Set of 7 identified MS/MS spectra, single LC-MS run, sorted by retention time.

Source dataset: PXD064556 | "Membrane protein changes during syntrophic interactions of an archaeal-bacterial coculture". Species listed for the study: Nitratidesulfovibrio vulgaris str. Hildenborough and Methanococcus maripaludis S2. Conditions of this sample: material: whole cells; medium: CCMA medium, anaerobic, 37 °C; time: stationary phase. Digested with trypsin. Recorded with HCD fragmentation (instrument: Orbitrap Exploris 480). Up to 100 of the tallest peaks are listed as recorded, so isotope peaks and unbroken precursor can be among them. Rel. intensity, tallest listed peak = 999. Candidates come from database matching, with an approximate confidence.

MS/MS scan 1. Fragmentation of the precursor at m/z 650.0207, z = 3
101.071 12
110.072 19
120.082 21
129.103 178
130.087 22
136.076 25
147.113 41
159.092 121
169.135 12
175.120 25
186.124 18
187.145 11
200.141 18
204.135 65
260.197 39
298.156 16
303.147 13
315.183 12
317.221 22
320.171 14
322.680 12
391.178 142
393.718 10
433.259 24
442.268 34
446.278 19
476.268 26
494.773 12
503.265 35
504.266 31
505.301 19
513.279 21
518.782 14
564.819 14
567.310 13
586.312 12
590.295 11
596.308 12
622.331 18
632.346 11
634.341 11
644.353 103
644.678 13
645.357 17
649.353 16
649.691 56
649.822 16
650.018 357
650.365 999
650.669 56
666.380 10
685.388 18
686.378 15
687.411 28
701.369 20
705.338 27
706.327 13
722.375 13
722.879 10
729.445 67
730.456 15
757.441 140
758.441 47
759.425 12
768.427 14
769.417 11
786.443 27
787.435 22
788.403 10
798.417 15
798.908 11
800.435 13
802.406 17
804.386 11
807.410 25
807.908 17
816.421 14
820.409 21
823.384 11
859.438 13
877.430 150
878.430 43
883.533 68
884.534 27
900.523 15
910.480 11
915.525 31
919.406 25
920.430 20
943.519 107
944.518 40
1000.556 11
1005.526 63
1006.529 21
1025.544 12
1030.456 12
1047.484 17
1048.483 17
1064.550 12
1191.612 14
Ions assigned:
129.103 y1-18
130.087 y1-17
136.076 imm Y
147.113 y1
159.092 imm W
186.124 y2-18
204.135 y2
303.147 b2-17
315.183 internal WK
317.221 y3
320.171 b2
322.680 b5^2+
433.259 b3
503.265 y10^2+
505.301 y5
513.279 b4-17
564.819 b9^2+
596.308 y11^2+
622.331 b10^2+
634.341 y6
644.353 b5
645.357 b5 isotope
650.018 precursor^3+
722.375 b12^2+
722.879 b12^2+ isotope
729.445 a6
757.441 b6
758.441 b6 isotope
802.406 y8-18
807.410 b14-18^2+
807.908 b14-18^2+ isotope
816.421 b14^2+
820.409 y8
877.430 y9
878.430 y9 isotope
915.525 a7
943.519 b7
944.518 b7 isotope
1005.526 y10
1006.529 y10 isotope
1191.612 y11
Possible identities:
* YRIPNIWKGDAESTIGK - high
Formula: C88H138N24O26 | Share of listed intensity explained: 48% | Bond coverage: 13 of 16 | Source protein: Elongation factor 2 (fusA, Q6LXI2) | Location: 265-281

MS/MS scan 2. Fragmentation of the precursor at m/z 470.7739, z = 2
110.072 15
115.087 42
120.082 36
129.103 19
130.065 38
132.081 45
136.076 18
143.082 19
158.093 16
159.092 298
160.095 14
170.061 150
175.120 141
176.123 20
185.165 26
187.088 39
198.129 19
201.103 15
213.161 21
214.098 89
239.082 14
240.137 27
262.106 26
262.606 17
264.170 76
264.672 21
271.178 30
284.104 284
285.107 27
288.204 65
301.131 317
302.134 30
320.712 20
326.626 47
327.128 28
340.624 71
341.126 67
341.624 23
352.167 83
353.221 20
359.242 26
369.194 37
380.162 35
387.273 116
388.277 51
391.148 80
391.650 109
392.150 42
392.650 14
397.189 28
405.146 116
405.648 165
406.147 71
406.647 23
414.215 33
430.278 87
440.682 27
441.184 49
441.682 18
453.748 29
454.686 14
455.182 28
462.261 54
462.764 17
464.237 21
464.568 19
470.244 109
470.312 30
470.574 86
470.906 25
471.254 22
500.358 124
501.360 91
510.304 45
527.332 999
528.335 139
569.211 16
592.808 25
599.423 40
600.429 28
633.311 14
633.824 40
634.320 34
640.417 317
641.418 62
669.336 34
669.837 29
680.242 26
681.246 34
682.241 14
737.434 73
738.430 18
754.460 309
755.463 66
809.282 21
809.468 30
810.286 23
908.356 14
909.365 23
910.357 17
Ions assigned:
115.087 internal AA-28
143.082 internal AA
158.093 y1-17
159.092 imm W
160.095 imm W isotope
175.120 y1
176.123 y1 isotope
240.137 internal PAA
264.170 y5^2+
264.672 y5^2+ isotope
271.178 y2-17
284.104 b2-17
285.107 b2-17 isotope
288.204 y2
301.131 b2
302.134 b2 isotope
320.712 y6^2+
353.221 internal LPAA
359.242 y3
397.189 b3-17
414.215 b3
430.278 y4
462.261 precursor-17^2+
462.764 precursor-17^2+ isotope
510.304 y5-17
527.332 y5
528.335 y5 isotope
640.417 y6
641.418 y6 isotope
737.434 y7-17
754.460 y7
755.463 y7 isotope
Possible identities:
* WNLPAALR - high
Formula: C44H69N13O10 | Share of listed intensity explained: 56% | Bond coverage: 7 of 7 | Source protein: HD domain protein (DVU_2068, Q72AC9) | Location: 193-200

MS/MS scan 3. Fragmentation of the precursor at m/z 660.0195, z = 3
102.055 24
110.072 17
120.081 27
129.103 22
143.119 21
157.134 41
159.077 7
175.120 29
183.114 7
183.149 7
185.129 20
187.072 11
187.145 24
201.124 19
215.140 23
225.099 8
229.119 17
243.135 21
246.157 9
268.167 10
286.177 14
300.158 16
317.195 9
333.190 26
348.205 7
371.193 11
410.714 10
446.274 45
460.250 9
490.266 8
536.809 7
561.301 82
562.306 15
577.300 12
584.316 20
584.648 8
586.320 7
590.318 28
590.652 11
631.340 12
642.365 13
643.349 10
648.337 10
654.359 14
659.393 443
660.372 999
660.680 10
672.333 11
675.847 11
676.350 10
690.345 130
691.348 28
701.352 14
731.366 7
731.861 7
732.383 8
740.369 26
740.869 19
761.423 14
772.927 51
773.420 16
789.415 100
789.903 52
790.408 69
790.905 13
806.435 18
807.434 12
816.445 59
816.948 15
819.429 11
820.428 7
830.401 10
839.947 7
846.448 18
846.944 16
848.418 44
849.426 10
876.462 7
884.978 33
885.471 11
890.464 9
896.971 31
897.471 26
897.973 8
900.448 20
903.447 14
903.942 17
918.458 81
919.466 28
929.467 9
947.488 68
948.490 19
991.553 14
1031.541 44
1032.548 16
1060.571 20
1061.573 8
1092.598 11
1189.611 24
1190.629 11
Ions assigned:
102.055 imm E
120.081 imm F
159.077 a2
175.120 y1
183.114 internal LS-18
187.072 b2
201.124 internal LS
215.140 internal LE-28
229.119 internal DL
243.135 internal LE
246.157 y2
300.158 b3
333.190 y3
371.193 b4
446.274 y4
490.266 internal KDFV
561.301 y5
562.306 y5 isotope
586.320 b6
672.333 y6-18
690.345 y6
691.348 y6 isotope
701.352 b7
789.415 y7
820.428 a8
830.401 b8-18
839.947 y15^2+
848.418 b8
849.426 b8 isotope
900.448 y8-18
918.458 y8
919.466 y8 isotope
947.488 b9
948.490 b9 isotope
1031.541 y9
1032.548 y9 isotope
1060.571 b10
1061.573 b10 isotope
1189.611 b11
Possible identities:
* ADLASKDFVLEVEDLSAR - fairly high
Formula: C86H140N22O31 | Share of listed intensity explained: 31% | Bond coverage: 15 of 17 | Source protein: Acetolactate synthase small subunit (ilvN-1, Q72EF2) | Location: 62-79
Probable co-eluting peptide: ALTIVEEETGKFGQWLR [z=3] - b2 185.129, b3 286.177, y6 806.435, y8 991.553, y9 1092.598

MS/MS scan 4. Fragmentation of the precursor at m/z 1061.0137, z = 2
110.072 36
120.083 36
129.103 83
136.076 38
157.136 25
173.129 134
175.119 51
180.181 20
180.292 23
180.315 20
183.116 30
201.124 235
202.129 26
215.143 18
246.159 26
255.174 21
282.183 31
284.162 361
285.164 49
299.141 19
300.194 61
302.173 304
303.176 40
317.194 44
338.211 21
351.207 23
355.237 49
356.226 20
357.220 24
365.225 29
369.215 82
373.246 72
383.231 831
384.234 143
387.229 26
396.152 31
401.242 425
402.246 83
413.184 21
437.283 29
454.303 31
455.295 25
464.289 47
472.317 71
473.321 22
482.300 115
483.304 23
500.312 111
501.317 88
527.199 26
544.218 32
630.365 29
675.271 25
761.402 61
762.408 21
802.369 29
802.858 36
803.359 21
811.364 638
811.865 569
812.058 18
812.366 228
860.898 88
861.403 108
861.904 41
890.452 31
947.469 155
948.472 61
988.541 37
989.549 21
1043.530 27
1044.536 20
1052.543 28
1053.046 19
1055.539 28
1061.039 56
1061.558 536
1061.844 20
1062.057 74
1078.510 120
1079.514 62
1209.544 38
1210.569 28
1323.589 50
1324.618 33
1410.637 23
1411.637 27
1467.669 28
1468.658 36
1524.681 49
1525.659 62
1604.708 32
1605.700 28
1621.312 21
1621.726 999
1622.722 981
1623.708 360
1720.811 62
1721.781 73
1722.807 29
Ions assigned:
173.129 a2
175.119 y1
183.116 b2-18
201.124 b2
202.129 b2 isotope
215.143 internal IT
246.159 y2
282.183 internal TVV-18
284.162 b3-18
285.164 b3-18 isotope
300.194 internal TVV
302.173 b3
303.176 b3 isotope
317.194 y3
373.246 a4
383.231 b4-18
384.234 b4-18 isotope
401.242 b4
402.246 b4 isotope
413.184 internal PGGSN
472.317 a5
473.321 a5 isotope
482.300 b5-18
483.304 b5-18 isotope
500.312 b5
630.365 y6
761.402 y7
762.408 y7 isotope
802.369 y16-18^2+
802.858 y16-17^2+
803.359 y16-17^2+ isotope
811.364 y16^2+
811.865 y16^2+ isotope
812.366 y16^2+ 2nd isotope
860.898 y17^2+
861.403 y17^2+ isotope
861.904 y17^2+ 2nd isotope
890.452 y8
947.469 y9
948.472 y9 isotope
1043.530 b11
1044.536 b11 isotope
1078.510 y10
1079.514 y10 isotope
1209.544 y11
1323.589 y12
1410.637 y13
1411.637 y13 isotope
1467.669 y14
1524.681 y15
1604.708 y16-17
1605.700 y16-17 isotope
1621.726 y16
1622.722 y16 isotope
1720.811 y17
Possible identities:
* SITVVPGGSNMMGEMEALAAR - high
Formula: C87H149N25O30S3 | Share of listed intensity explained: 77% | Bond coverage: 17 of 20 | Source protein: 1-aminocyclopropane-1-carboxylate deaminase (DVU_2646, Q728F7) | Location: 124-144

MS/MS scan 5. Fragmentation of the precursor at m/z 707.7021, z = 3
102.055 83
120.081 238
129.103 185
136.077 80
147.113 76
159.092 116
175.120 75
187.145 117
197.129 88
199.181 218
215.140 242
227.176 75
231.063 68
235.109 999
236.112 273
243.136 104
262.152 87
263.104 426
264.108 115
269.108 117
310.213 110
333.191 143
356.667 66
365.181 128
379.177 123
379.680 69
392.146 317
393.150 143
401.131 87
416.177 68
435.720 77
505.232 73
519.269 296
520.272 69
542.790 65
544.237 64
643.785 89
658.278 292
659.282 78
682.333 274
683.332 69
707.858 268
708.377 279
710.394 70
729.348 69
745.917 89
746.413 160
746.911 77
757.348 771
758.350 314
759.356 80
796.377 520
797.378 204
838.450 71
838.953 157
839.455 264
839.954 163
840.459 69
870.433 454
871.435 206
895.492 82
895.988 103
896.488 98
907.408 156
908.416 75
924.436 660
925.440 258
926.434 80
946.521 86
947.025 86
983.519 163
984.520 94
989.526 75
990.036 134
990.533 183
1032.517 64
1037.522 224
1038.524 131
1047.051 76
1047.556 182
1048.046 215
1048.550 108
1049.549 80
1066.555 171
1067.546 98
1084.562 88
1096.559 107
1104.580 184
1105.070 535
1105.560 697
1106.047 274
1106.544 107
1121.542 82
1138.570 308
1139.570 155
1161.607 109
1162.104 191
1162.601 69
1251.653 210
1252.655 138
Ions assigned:
120.081 imm F
136.077 imm Y
159.092 imm W
175.120 y1
187.145 internal LT-28
197.129 internal LT-18
199.181 internal IL-28
215.140 internal LT
227.176 internal IL
262.152 y2
269.108 b2
333.191 y3
379.177 b6^2+
379.680 b6^2+ isotope
416.177 b3
435.720 b7^2+
519.269 y4
520.272 y4 isotope
542.790 b9^2+
544.237 b4
658.278 b5
659.282 b5 isotope
682.333 y5
683.332 y5 isotope
729.348 a6
757.348 b6
758.350 b6 isotope
759.356 b6 2nd isotope
796.377 y6
797.378 y6 isotope
870.433 b7
871.435 b7 isotope
907.408 y7-17
908.416 y7-17 isotope
924.436 y7
925.440 y7 isotope
983.519 b8
984.520 b8 isotope
1037.522 y8
1038.524 y8 isotope
1066.555 b9-18
1084.562 b9
1121.542 y9-17
1138.570 y9
1139.570 y9 isotope
1251.653 y10
1252.655 y10 isotope
Possible identities:
* MHFQNVILTLQNYWASR - high
Formula: C97H145N27O25S | Share of listed intensity explained: 49% | Bond coverage: 15 of 16 | Source protein: Glycine--tRNA ligase alpha subunit (glyQ, Q72AU2) | Location: 1-17

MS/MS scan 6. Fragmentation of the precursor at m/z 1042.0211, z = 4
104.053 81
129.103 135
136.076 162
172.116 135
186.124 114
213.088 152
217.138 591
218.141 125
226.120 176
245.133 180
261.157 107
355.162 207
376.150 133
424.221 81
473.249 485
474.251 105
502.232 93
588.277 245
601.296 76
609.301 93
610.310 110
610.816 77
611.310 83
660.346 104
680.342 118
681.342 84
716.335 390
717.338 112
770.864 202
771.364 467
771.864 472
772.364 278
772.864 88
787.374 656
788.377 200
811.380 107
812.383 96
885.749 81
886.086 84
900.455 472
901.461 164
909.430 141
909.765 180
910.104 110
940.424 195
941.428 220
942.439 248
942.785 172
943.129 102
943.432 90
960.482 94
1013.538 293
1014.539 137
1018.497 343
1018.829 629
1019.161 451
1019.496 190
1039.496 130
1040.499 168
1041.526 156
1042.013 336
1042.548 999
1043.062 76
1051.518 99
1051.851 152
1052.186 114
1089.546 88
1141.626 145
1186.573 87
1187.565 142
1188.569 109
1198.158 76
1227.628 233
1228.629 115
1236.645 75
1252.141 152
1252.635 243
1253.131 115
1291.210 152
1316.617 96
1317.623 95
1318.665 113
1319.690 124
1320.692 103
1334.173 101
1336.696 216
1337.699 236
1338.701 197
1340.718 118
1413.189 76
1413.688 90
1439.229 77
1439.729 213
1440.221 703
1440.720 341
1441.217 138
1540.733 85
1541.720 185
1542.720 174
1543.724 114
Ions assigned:
136.076 imm Y
186.124 b2
473.249 y4
474.251 y4 isotope
588.277 y5
716.335 y6
717.338 y6 isotope
787.374 y7
788.377 y7 isotope
885.749 b24^3+
886.086 b24^3+ isotope
900.455 y8
901.461 y8 isotope
909.430 b25^3+
909.765 b25^3+ isotope
910.104 b25^3+ 2nd isotope
942.439 b26^3+
1013.538 y9
1014.539 y9 isotope
1018.497 b28^3+
1018.829 b28^3+ isotope
1019.161 b28^3+ 2nd isotope
1019.496 b28^3+ 3rd isotope
1042.013 precursor^4+
1051.518 b29^3+
1051.851 b29^3+ isotope
1052.186 b29^3+ 2nd isotope
1227.628 y11
1228.629 y11 isotope
1340.718 y12
1413.189 b26^2+
1413.688 b26^2+ isotope
Possible identities:
* GKYYFTSESVTEGHPDKVADQISDAVLDVLLAQDPNSR - fairly high
Formula: C182H282N48O64 | Share of listed intensity explained: 38% | Bond coverage: 12 of 37 | Source protein: S-adenosylmethionine synthase (metK, Q729A3) | Location: 6-43
Probable co-eluting peptide: MLPDYPLVLHGASSVPQEFVEMANAYGGK [z=3] - b2 245.133, y3 261.157, y4 424.221, y6 609.301, y7 680.342, y8 811.380, y9 940.424, y10 1039.496, b11 1236.645

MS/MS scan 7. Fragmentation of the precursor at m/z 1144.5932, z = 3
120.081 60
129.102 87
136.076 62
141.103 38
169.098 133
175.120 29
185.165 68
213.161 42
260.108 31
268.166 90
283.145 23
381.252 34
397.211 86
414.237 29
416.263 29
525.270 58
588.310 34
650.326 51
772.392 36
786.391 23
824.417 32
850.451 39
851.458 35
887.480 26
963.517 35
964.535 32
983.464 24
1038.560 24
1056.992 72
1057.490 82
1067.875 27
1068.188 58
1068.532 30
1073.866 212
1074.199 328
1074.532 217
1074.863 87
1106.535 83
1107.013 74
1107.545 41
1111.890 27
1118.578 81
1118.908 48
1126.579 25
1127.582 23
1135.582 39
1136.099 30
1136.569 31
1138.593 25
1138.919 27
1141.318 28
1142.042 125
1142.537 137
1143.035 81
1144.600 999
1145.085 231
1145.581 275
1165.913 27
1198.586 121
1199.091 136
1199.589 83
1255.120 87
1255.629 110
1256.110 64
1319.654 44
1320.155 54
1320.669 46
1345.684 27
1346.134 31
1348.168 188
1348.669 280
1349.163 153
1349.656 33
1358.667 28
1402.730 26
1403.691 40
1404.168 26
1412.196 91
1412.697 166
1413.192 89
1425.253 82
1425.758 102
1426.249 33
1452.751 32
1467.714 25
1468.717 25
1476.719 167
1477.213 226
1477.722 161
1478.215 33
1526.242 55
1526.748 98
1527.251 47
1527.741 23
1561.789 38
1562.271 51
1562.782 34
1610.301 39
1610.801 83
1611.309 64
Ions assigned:
120.081 imm F
136.076 imm Y
175.120 y1
185.165 a2
213.161 b2
268.166 internal PAV
381.252 b4
397.211 internal PAVE
525.270 internal PAVEQ
983.464 y18^2+
1056.992 y19^2+
1057.490 y19^2+ isotope
1073.866 y30^3+
1074.199 y30^3+ isotope
1074.532 y30^3+ 2nd isotope
1074.863 y30^3+ 3rd isotope
1106.535 y20^2+
1138.593 precursor-18^3+
1138.919 precursor-18^3+ isotope
1142.042 y21^2+
1142.537 y21^2+ isotope
1143.035 y21^2+ 2nd isotope
1198.586 y22^2+
1199.091 y22^2+ isotope
1199.589 y22^2+ 2nd isotope
1255.120 y23^2+
1255.629 y23^2+ isotope
1319.654 y24^2+
1320.155 y24^2+ isotope
1348.168 y25^2+
1348.669 y25^2+ isotope
1349.163 y25^2+ 2nd isotope
1349.656 y25^2+ 3rd isotope
1403.691 y26-17^2+
1412.196 y26^2+
1412.697 y26^2+ isotope
1413.192 y26^2+ 2nd isotope
1467.714 y27-18^2+
1476.719 y27^2+
1477.213 y27^2+ isotope
1477.722 y27^2+ 2nd isotope
1478.215 y27^2+ 3rd isotope
1526.242 y28^2+
1526.748 y28^2+ isotope
1527.251 y28^2+ 2nd isotope
1527.741 y28^2+ 3rd isotope
1561.789 y29^2+
1610.301 y30^2+
1610.801 y30^2+ isotope
1611.309 y30^2+ 2nd isotope
Possible identities:
* VLPAVEQGELLAVFSAGAYGFSMSSQYNSRPR - fairly high
Formula: C153H235N41O47S | Share of listed intensity explained: 58% | Bond coverage: 14 of 31 | Source protein: Diaminopimelate decarboxylase (lysA-1, Q72BI9) | Location: 353-384